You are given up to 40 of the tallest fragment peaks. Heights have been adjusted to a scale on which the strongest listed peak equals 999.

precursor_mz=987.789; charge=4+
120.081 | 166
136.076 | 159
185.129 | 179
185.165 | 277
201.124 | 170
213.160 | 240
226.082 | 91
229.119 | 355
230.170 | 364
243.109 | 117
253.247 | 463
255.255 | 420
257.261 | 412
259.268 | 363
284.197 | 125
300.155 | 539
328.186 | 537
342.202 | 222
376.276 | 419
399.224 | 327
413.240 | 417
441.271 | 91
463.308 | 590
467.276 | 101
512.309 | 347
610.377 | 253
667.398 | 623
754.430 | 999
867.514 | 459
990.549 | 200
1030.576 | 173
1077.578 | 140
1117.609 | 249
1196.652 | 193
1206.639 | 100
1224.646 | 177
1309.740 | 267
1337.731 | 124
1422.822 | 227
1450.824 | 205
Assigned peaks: 376.276 y1 | 463.308 y2 | 610.377 y3 | 667.398 y4 | 754.430 y5 | 867.514 y6 | 1030.576 y7 | 1117.609 y8 | 213.160 b2 | 328.186 b3 | 441.271 b4 | 512.309 b5 | 185.165 a2 | 185.129 internal LA | 201.124 internal LS | 229.119 internal LD | 243.109 internal NQ | 300.155 internal DLA | 342.202 internal LDL | 413.240 internal LDLA | 467.276 internal PVNR | 120.081 immonium F | 136.076 immonium Y | 230.170 intact tag
Best match: VLDLAIPVNRPGQLQSFLLSGNQNQQSYLSGFSK[TMT6plex]
Confidence in the match: 90%
Next best: -
Modifications: a TMT 6/10/11-plex tag on K34 | Elemental formula: C174[13C]4H284N47[15N]O53 | Calculated mass: 3947.1108 Da | Bonds covered: 12 of 33 | Order taken from the database: V1-L2, I6-Q26

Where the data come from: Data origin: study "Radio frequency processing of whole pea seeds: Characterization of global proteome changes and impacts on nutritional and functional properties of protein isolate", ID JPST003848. Organism of origin: Lathyrus oleraceus subsp. oleraceus. Sample details: material: seed protein isolate. Digestion: trypsin. Instrument used: Q Exactive.